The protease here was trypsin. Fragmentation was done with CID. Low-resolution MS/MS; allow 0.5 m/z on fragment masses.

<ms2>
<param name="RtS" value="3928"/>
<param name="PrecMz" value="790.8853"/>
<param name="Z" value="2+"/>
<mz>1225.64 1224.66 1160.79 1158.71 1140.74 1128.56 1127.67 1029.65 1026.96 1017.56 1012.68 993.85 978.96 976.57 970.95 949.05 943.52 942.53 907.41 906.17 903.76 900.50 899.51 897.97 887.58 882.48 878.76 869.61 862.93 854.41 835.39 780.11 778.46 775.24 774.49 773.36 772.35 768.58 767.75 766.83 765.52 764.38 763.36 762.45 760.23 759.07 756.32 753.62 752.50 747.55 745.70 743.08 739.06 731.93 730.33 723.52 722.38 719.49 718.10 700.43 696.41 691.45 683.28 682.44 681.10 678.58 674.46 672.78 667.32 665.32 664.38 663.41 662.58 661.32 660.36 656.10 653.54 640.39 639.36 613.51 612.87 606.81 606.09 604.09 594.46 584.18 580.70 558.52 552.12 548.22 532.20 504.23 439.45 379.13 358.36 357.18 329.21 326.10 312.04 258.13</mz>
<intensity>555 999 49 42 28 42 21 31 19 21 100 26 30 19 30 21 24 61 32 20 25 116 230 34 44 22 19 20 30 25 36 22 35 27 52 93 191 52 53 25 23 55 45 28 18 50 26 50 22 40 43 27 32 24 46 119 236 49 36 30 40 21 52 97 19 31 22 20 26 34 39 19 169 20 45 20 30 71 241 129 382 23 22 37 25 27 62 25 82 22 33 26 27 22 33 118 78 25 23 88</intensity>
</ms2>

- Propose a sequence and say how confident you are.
  1. AGEVPDILFSETM[+15.9949]R | 99%

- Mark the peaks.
  b3 258.13
a4 329.21
b4 357.18
b4 13C 358.36
y4 552.12
y10^2 612.87
y5 639.36
y5 13C 640.39
y11^2 662.58
b7-18 664.38
b7 682.44
b7 13C 683.28
y7-17 882.48
y7 899.51
y7 13C 900.50
b9 942.53
b9 13C 943.52
y8 1012.68
b10 1029.65
y9 1127.67
b11 1158.71
y10 1224.66
y10 13C 1225.64

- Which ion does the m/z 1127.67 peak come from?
  Ion y9 is the peak at m/z 1127.67: the last 9 residues (DILFSETMR), charge 1+.

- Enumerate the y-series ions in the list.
  y4, y5, y7, y8, y9, y10 and y11.